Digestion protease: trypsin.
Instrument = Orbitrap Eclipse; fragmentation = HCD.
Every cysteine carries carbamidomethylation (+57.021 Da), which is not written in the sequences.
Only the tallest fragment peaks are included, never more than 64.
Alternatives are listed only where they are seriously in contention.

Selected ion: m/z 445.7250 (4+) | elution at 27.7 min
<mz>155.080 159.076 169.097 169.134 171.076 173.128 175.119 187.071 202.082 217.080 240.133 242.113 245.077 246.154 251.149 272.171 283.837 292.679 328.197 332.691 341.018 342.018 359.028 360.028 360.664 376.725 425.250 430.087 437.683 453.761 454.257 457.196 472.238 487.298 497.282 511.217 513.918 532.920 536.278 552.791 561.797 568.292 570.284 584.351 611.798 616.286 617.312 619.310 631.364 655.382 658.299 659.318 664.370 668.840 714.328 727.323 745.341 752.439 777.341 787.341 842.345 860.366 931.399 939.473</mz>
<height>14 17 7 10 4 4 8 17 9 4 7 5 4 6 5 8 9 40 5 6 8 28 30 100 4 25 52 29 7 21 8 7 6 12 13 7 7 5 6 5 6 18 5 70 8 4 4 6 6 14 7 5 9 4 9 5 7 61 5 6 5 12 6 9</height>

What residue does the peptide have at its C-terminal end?
Arginine, R.

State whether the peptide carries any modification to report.
No, there is none to report.

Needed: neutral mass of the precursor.
A neutral mass of 1778.871 Da follows from (m/z − 1.00728) × 4.

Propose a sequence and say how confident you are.
ADEKVDESGPPAPSKPR [99%]

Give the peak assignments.
int. GP 155.080; a2 159.076; int. PA 169.097; y1 175.119; b2 187.071; int. ES 217.080; int. SGP 242.113; int. DE 245.077; y2 272.171; y8+++ 283.837; y5++ 292.679; y6++ 328.197; y7++ 376.725; y8++ 425.250; y9++ 453.761; b9-H2O++ 457.196; int. DEKV 472.238; y4 487.298; y11-H2O++ 552.791; y11++ 561.797; y16+++ 570.284; y5 584.351; y12++ 619.310; y6 655.382; b6 658.299; y13++ 668.840; y7 752.439; b7 787.341; b9 931.399

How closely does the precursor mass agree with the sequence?
By calculation the m/z is 445.7272, which means an error of -5.0 ppm.